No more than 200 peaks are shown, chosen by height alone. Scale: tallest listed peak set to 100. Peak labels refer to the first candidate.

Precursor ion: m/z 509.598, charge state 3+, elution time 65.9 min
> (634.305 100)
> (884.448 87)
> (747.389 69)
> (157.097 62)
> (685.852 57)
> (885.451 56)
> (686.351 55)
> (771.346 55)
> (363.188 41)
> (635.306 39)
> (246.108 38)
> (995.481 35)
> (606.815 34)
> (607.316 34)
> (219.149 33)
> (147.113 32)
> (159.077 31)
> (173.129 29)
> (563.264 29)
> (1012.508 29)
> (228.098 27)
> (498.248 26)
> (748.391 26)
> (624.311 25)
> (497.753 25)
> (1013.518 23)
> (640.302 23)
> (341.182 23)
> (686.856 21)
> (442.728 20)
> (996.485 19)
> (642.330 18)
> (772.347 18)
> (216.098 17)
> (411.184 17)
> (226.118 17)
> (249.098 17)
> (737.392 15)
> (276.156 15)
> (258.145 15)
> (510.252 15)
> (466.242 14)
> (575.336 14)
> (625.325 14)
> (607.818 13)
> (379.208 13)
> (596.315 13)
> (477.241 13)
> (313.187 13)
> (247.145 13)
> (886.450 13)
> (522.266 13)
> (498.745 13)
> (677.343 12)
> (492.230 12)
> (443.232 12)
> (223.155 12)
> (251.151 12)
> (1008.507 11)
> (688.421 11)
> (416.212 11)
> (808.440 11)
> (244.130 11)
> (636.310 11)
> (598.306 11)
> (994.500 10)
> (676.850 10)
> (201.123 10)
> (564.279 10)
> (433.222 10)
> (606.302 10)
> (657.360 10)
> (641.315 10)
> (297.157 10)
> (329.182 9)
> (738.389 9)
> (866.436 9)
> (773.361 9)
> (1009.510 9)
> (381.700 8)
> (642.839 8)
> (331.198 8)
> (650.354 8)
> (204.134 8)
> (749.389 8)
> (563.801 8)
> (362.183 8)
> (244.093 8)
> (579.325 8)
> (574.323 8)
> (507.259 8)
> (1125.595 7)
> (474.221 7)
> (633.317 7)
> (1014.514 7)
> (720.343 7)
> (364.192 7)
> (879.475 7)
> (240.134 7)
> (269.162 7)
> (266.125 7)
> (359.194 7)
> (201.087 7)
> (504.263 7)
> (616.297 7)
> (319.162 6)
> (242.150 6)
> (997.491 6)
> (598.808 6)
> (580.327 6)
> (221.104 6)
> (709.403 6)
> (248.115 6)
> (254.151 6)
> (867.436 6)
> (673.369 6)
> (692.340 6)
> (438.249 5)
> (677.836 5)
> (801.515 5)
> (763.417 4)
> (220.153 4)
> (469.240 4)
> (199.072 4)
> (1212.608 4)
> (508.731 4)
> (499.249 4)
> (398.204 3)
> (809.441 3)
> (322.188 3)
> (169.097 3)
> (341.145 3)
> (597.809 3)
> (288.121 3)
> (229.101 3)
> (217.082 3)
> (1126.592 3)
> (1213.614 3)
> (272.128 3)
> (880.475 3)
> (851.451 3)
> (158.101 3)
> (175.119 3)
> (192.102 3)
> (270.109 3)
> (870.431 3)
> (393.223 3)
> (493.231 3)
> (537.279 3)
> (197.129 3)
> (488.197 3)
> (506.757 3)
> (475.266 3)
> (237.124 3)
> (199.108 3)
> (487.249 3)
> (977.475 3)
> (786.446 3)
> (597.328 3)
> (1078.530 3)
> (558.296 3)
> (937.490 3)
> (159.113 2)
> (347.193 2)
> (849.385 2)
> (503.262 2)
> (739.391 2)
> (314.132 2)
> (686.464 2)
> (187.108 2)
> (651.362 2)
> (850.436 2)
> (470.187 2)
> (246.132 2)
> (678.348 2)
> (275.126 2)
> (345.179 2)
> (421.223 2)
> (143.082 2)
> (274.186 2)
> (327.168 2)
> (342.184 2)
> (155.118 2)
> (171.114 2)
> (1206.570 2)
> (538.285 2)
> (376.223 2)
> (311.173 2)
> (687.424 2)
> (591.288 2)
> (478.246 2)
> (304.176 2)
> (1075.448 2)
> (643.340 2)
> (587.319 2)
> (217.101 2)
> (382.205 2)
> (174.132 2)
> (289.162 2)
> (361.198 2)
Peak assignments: 147.11: y(1) +K | 276.16: y(2) +E | 363.19: y(3) +S | 492.23: y(4) +E | 563.26: y(5) +A | 634.31: y(6) +A | 747.39: y(7) +I | 884.45: y(8) +H | 442.73: y(8)^2 | 1012.51: y(9) +Q | 506.76: y(9)^2 | 1125.60: y(10) +I | 606.82: y(11)^2 +S | 642.33: y(12)^2 +A | 685.85: y(13)^2 +S | 157.10: b(2) +GV | 244.13: b(3) +S | 258.15: y(2)-H2O | 345.18: y(3)-H2O | 474.22: y(4)-H2O | 616.30: y(6)-H2O | 866.44: y(8)-H2O | 994.50: y(9)-H2O | 995.48: y(9)-NH3 | 497.75: y(9)-H2O^2 | 498.25: y(9)-NH3^2 | 597.81: y(11)-H2O^2 | 598.31: y(11)-NH3^2 | 676.85: y(13)-H2O^2 | 677.34: y(13)-NH3^2 | 226.12: b(3)-H2O | 297.16: b(4)-H2O | 625.33: b(7)-H2O | 381.70: b(8)-H2O^2 | 143.08: int. AA | 159.08: int. SA | 159.11: int. VS-CO | 169.10: int. VS-H2O | 173.13: int. SI-CO | 187.11: int. VS | 199.07: int. ES-H2O | 201.09: int. AE | 201.12: int. SI | 217.08: int. ES | 223.16: int. HI-CO | 228.10: int. SAS-H2O | 242.15: int. IQ | 246.11: int. SAS | 251.15: int. HI | 266.13: int. QH | 270.11: int. AES-H2O | 288.12: int. AES | 311.17: int. SIQ-H2O | 322.19: int. HIA | 329.18: int. SIQ | 359.19: int. SASI | 379.21: int. IQH | 393.22: int. HIAA | 466.24: int. SIQH | 158.10: b(2) 13C | 174.13: int. SI-CO 13C | 229.10: int. SAS-H2O 13C | 364.19: y(3) 13C | 382.21: b(8)-H2O^2 13C | 443.23: y(8)^2 13C | 493.23: y(4) 13C | 498.75: y(9)-NH3^2 13C | 499.25: y(9)-NH3^2 13C2 | 598.81: y(11)-NH3^2 13C | 607.32: y(11)^2 13C | 607.82: y(11)^2 13C2 | 635.31: y(6) 13C | 636.31: y(6) 13C2 | 686.35: y(13)^2 13C | 686.86: y(13)^2 13C2 | 748.39: y(7) 13C | 749.39: y(7) 13C2 | 867.44: y(8)-H2O 13C | 885.45: y(8) 13C | 886.45: y(8) 13C2 | 996.49: y(9)-NH3 13C | 997.49: y(9)-NH3 13C2 | 1013.52: y(9) 13C | 1014.51: y(9) 13C2 | 1126.59: y(10) 13C
First choice: GVSASIQHIAAESEK - very high, 99%
Theoretical neutral mass: 1525.7736 Da; Backbone bonds with an ion: 13 of 14; Source protein: Chemotaxis protein (B9G79_05090, A0A1Z3N6B9); Position in protein: 647-661; Taxon: Bdellovibrio bacteriovorus; Precursor neutral mass: 1525.772 Da; Order not fixed by the main ion series: G1-V2

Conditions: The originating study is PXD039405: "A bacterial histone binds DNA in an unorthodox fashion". Proteins were digested with trypsin. These are HCD spectra.